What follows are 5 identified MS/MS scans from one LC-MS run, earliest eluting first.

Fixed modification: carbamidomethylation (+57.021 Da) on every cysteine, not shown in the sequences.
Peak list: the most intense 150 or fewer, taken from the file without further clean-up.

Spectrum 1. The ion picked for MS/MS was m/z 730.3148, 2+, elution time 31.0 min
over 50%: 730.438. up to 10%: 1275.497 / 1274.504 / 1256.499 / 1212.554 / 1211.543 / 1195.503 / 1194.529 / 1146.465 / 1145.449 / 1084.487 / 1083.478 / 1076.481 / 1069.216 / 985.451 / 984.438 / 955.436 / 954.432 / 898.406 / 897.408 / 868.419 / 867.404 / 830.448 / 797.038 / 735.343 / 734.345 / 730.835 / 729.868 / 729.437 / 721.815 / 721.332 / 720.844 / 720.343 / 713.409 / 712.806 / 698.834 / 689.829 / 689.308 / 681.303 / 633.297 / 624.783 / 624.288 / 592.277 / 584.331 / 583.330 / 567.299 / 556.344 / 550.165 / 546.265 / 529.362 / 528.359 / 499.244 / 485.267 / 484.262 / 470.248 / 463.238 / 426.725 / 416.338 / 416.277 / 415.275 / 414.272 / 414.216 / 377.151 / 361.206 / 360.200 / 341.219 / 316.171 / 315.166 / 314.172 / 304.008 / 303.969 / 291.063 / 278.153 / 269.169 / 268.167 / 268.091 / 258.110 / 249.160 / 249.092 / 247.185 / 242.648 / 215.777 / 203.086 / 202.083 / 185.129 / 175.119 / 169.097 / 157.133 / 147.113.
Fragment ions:
mz,ion
147.11,y1
278.15,y2
463.24,y4
592.28,y5
720.34,y6
867.40,y7
954.43,y8
1083.48,y9
1211.54,y10
249.09,b2
377.15,b3
1194.53,y10-NH3
721.82,precursor-NH3^2
955.44,y8+i
1084.49,y9+i
1212.55,y10+i
Proposed sequence: M[Oxidation]TQESFQENAMK 90%
Precursor mass error: +2.1 ppm | Cleavages seen: 9 of 11 | Taxon: Bos taurus | Order not fixed by the main ion series: M1-T2, N9-A10

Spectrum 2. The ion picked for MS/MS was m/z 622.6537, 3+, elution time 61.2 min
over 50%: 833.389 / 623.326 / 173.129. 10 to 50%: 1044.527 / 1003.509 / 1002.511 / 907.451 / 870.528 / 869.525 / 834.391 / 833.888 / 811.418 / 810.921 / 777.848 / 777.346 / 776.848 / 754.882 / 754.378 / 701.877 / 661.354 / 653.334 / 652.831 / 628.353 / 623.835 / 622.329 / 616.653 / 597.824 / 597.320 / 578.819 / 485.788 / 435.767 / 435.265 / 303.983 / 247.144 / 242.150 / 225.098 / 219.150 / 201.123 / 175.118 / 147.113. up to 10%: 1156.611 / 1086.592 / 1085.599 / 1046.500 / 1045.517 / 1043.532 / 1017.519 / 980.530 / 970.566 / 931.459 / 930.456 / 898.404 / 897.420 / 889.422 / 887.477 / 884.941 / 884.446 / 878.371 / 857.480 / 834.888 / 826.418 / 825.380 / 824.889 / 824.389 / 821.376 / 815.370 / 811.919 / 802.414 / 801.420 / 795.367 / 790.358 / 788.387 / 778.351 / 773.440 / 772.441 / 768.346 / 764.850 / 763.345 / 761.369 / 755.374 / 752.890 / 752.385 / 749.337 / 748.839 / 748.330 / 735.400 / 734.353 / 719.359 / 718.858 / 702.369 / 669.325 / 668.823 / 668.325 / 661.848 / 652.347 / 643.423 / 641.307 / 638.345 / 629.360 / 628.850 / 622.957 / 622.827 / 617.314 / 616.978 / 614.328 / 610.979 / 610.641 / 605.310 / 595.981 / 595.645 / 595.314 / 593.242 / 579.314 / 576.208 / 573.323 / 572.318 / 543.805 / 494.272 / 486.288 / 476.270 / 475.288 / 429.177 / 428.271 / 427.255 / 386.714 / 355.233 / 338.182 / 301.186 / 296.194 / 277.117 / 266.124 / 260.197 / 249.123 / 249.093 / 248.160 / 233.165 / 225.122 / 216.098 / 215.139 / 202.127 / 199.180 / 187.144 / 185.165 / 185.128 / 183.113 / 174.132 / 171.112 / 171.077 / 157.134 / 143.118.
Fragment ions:
mz,ion
147.11,y1
260.20,y2
643.42,y5
869.53,y7
435.27,y7^2
970.57,y8
485.79,y8^2
1085.60,y9
1156.61,y10
578.82,y10^2
628.35,y11^2
701.88,y12^2
752.39,y13^2
216.10,b2
593.24,b5-H2O
763.35,b7-H2O
878.37,b8-H2O
795.37,b14-NH3^2
616.65,precursor-H2O^3
616.98,precursor-NH3^3
435.77,y7^2+i
486.29,y8^2+i
617.31,precursor-NH3^3+i
628.85,y11^2+i
752.89,y13^2+i
870.53,y7+i
Proposed sequence: QSFTM[Oxidation]VADTPENLRLK 99%
Precursor mass error: +2.1 ppm | Cleavages seen: 11 of 15 | Taxon: Bos taurus | Order not fixed by the main ion series: Q1-S2, P10-E11, N12-R14
Probable co-eluting peptide: IQLVEEELDR/2 at m/z 622.33, with y1 175.12, b2 242.15, b3 355.23, y6 790.36, y7 889.42, y8 1002.51

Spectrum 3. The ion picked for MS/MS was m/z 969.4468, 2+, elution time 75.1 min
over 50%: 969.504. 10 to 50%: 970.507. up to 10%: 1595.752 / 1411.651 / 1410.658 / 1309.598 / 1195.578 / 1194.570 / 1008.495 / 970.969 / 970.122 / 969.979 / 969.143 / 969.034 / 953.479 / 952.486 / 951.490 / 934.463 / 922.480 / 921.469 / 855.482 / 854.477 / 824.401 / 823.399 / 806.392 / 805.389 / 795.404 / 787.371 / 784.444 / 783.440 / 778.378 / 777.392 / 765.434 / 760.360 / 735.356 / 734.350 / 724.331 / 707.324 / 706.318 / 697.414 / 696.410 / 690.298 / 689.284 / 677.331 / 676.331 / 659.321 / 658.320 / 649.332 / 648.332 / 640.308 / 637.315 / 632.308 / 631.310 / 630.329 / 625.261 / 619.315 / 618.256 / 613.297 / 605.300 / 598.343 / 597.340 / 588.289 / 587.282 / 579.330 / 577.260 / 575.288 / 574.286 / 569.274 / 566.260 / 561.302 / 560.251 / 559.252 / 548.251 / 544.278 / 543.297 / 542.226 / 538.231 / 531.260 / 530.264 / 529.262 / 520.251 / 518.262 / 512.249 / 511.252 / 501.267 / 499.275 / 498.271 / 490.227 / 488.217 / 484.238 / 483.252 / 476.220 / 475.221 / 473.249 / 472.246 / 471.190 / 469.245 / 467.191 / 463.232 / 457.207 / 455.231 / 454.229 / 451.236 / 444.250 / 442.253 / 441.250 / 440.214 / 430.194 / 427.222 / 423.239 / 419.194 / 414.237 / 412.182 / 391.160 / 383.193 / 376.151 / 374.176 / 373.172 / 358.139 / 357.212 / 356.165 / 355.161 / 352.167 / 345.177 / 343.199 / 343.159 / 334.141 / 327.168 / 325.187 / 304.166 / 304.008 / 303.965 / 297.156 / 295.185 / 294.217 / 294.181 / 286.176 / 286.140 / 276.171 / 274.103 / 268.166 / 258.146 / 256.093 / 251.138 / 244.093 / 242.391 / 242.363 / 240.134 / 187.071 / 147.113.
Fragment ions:
mz,ion
147.11,y1
921.47,y9
1008.50,y10
1194.57,y11
1309.60,y12
1410.66,y13
1595.75,y15
187.07,b2
244.09,b3
343.16,b4
922.48,y9+i
1195.58,y11+i
1411.65,y13+i
Proposed sequence: EGGVGQTDWSGAEAGEFLK 85%
Precursor mass error: -0.6 ppm | Cleavages seen: 9 of 18 | Taxon: Bos taurus | Order not fixed by the main ion series: E1-G2, G5-Q6, G11-L18

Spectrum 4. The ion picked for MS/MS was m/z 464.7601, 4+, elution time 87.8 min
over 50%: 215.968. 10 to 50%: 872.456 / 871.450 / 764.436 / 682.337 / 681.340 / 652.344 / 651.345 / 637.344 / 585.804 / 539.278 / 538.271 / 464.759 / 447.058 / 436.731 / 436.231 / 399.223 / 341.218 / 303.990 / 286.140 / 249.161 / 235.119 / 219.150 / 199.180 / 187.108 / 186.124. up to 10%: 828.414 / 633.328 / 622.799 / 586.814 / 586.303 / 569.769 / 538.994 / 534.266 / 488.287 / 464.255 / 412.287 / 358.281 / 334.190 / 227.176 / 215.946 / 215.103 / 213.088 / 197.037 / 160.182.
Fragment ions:
mz,ion
538.27,y4
637.34,y5
871.45,y7
436.23,y7^2
585.80,y10^2
227.18,b2
341.22,b3
199.18,a2
464.76,precursor^4
286.14,VDA internal
334.19,PHV internal
399.22,VDAL internal
436.73,y7^2+i
539.28,y4+i
586.30,y10^2+i
872.46,y7+i
Proposed sequence: IINVFVDALPHVPEHR 90%
Precursor mass error: +0.5 ppm | Cleavages seen: 6 of 15 | Taxon: Bos taurus | Order not fixed by the main ion series: V4-V6, D7-L9, P10-H11, P13-R16

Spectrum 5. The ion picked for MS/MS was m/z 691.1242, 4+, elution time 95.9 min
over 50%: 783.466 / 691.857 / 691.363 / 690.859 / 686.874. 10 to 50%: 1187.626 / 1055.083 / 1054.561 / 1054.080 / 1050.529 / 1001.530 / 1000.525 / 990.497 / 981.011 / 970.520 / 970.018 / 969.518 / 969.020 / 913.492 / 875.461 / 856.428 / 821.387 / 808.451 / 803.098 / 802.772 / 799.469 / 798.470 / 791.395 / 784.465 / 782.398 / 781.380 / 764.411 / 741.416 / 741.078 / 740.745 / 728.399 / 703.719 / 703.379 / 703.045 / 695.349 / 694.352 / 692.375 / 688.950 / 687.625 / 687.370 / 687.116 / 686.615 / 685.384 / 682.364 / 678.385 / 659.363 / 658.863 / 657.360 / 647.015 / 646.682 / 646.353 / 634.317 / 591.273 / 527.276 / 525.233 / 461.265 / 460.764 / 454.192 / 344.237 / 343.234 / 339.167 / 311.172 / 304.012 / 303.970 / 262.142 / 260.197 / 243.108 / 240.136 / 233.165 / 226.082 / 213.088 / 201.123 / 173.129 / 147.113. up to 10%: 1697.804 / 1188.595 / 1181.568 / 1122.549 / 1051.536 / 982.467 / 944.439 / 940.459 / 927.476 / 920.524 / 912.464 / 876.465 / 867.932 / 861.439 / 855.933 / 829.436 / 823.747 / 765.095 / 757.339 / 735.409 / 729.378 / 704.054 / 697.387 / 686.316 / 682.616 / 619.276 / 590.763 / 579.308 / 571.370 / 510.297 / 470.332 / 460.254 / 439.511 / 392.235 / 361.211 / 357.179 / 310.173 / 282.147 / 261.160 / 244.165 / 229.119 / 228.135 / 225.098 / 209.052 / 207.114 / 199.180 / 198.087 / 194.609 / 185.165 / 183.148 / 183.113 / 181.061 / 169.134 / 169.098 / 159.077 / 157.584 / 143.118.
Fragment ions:
mz,ion
147.11,y1
260.20,y2
470.33,y4
571.37,y5
783.47,y7
392.24,y7^2
920.52,y8
460.76,y8^2
808.45,y14^2
969.02,y17^2
646.35,y17^3
1054.08,y19^2
703.05,y19^3
740.75,y20^3
764.41,y21^3
802.77,y22^3
243.11,b2
791.40,b15^2
225.10,b2-H2O
226.08,b2-NH3
339.17,b3-NH3
454.19,b4-NH3
525.23,b5-NH3
694.35,b7-H2O
782.40,b15-H2O^2
855.93,b16-H2O^2
856.43,b16-NH3^2
912.46,b17-H2O^2
981.01,b18-H2O^2
686.62,precursor-H2O^4
686.87,precursor-NH3^4
159.08,GT internal
213.09,PD internal
228.14,NL internal
233.17,FI-CO internal
261.16,FI internal
357.18,DALG internal
461.27,y8^2+i
646.68,y17^3+i
647.02,y17^3+2i
695.35,b7-H2O+i
703.38,y19^3+i
703.72,y19^3+2i
704.05,y19^3+3i
741.08,y20^3+i
741.42,y20^3+2i
784.47,y7+i
969.52,y17^2+i
970.02,y17^2+2i
970.52,y17^2+3i
Proposed sequence: QNLDALGIGTYHNIAFIHPDTPIIK 99%
Precursor mass error: +2.8 ppm | Cleavages seen: 14 of 24 | Taxon: Bos taurus | Order not fixed by the main ion series: Q1-N2, G7-I8, G9-Y11, H12-A15, F16-I17, P19-D20, P22-I23
Probable co-eluting peptide: LDGNELDLSLSDLNEVPVK/3 at m/z 690.69, with b2 229.12, y3 343.23, y6 685.38, b7 757.34, y7 798.47, y9 1000.53

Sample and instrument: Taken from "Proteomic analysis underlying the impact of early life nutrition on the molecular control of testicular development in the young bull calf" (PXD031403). Species: Bos taurus. Proteolysis was carried out with trypsin. The instrument in this experiment was Q Exactive; ions were fragmented by HCD.